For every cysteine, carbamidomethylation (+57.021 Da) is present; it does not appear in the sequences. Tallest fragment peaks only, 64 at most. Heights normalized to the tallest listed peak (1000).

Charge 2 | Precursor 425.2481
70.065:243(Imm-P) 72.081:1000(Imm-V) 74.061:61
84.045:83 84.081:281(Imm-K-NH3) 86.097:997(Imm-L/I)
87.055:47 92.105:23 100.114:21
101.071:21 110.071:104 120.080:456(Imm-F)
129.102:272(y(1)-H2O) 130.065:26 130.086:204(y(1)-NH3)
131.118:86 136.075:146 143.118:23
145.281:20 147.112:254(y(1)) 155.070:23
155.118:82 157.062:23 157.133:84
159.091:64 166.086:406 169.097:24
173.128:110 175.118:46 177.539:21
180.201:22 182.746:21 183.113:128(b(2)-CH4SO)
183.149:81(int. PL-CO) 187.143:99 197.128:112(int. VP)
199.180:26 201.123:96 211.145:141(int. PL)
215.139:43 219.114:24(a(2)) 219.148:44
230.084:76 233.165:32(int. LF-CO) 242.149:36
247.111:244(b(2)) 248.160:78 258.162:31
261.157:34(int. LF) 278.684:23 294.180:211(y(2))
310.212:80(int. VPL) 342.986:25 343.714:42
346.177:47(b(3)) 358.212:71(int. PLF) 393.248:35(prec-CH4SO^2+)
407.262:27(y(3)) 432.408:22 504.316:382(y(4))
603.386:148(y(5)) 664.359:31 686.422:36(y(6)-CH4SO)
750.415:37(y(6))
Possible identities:
1. VM(+15.99)VPLFK (99%)
Chemical formula: C41H68N8O9S | Calculated monoisotopic mass: 848.4830 Da | Error: -1.6 ppm | Bonds covered: 6 of 6 | Observed mass: 848.482 Da | Residues the ladder does not order: none

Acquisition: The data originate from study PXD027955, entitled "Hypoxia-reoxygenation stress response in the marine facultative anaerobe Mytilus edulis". The sample was sourced from Mytilus edulis. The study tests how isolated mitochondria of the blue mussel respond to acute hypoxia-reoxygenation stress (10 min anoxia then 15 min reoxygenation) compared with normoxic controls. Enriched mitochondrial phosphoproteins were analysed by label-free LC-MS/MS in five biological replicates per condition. The sample: material: digestive gland mitochondria; extract: phosphoprotein enrichment; treatment: normoxic control. Digestion protease: trypsin. Measurements were performed with Q Exactive as the instrument.